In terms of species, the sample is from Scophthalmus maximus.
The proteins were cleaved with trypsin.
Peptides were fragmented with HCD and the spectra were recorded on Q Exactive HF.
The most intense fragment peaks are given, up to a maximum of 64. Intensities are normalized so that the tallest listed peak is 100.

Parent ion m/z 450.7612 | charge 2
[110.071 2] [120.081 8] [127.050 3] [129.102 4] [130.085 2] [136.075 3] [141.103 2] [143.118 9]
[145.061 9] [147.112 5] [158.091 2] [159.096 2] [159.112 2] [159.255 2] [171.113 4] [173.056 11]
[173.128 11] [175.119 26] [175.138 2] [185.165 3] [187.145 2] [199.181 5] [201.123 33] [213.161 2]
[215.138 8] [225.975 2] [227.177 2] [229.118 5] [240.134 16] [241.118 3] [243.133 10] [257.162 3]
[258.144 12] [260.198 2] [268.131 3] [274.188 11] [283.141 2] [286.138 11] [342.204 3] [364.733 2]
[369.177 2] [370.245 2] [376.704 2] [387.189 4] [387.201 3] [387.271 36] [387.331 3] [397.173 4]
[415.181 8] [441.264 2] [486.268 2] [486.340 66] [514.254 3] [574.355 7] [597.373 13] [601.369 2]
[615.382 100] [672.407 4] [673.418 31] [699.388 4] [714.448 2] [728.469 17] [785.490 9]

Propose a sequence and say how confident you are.
N(deam)GLEVLVR, probability 0.99

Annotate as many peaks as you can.
175.119 is y1 +R, 274.188 is y2 +V, 387.271 is y3 +L, 486.340 is y4 +V, 615.382 is y5 +E, 728.469 is y6 +L, 364.733 is y6^2, 785.490 is y7 +G, 173.056 is b2 +N(deam)G, 286.138 is b3 +L, 415.181 is b4 +E, 514.254 is b5 +V, 158.091 is y1-17, 257.162 is y2-17, 370.245 is y3-17, 597.373 is y5-18, 268.131 is b3-18, 397.173 is b4-18, 145.061 is a2, 258.144 is a3, 387.189 is a4, 143.118 is int(GL-28), 171.113 is int(GL), 185.165 is int(VL-28), 201.123 is int(EV-28), 213.161 is int(VL), 215.138 is int(LE-28), 229.118 is int(EV), 243.133 is int(LE), 342.204 is int(LEV)

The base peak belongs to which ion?
The peak at m/z 615.382 belongs to y5, i.e. the last 5 residues (EVLVR), charge 1+.

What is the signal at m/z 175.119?
For m/z 175.119, the assignment is y1: the last residue (R), charge 1+.

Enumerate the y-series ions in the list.
y1, y2, y3, y4, y5, y6 and y7.

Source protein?
Mitochondrial 2-oxoglutarate/malate carrier protein (slc25a11, A0A8D2ZW05), residues 262 to 269 (not unique: other genes encoding it, 2).